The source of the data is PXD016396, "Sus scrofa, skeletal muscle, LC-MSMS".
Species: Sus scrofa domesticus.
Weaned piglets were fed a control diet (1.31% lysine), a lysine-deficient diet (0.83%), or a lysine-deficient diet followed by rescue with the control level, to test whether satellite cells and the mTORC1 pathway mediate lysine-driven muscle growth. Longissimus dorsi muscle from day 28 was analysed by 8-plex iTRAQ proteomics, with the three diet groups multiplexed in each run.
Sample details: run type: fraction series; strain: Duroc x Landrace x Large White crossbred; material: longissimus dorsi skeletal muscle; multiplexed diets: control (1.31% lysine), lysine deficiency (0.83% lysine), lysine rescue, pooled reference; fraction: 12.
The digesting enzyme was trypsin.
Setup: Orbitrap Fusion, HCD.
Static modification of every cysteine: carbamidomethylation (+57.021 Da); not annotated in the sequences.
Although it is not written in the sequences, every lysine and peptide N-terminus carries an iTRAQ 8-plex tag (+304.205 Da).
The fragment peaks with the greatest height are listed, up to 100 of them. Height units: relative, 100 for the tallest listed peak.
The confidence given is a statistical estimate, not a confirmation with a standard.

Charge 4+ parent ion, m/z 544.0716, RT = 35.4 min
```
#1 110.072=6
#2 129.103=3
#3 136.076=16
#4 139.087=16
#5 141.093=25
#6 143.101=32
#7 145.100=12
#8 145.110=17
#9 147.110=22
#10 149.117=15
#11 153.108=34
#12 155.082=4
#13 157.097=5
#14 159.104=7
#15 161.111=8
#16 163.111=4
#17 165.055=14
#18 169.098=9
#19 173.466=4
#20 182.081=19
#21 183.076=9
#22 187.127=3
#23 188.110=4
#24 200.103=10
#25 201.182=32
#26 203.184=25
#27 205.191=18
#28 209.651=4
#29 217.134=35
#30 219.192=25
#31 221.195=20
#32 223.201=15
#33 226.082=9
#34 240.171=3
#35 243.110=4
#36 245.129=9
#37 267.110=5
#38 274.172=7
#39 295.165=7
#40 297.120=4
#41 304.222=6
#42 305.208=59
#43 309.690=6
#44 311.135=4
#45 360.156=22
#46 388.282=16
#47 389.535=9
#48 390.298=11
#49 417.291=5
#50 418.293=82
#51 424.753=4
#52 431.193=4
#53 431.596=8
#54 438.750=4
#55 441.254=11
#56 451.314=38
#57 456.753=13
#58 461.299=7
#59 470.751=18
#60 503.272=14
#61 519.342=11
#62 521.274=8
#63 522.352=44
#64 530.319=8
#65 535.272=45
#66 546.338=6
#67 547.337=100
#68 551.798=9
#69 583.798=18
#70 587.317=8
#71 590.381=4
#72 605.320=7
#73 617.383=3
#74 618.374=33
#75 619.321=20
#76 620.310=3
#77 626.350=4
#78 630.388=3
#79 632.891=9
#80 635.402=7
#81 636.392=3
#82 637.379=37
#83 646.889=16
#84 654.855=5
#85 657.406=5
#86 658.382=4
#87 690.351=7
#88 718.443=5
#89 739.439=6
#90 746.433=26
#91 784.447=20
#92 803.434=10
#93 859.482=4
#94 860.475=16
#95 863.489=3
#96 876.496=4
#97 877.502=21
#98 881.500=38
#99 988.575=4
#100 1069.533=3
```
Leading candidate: IEAQNKPFDAK (very high)
PTMs: only the fixed ones | Calculated mass: 2172.2671 Da | Precursor error: -4.5 ppm | Explained intensity: 36% | Observed mass: 2172.257 Da | Residues whose order the peaks leave open: none
Ion assignments:
360.156,int(PFD)
390.298,a1
418.293,b1
431.193,int(PFDA)
441.254,y5^2
451.314,y1
519.342,a2
522.352,y2
547.337,b2
590.381,a3
618.374,b3
637.379,y3
646.889,b6^2
657.406,y6^2
746.433,b4
784.447,y4
860.475,b5
863.489,y5-H2O
881.500,y5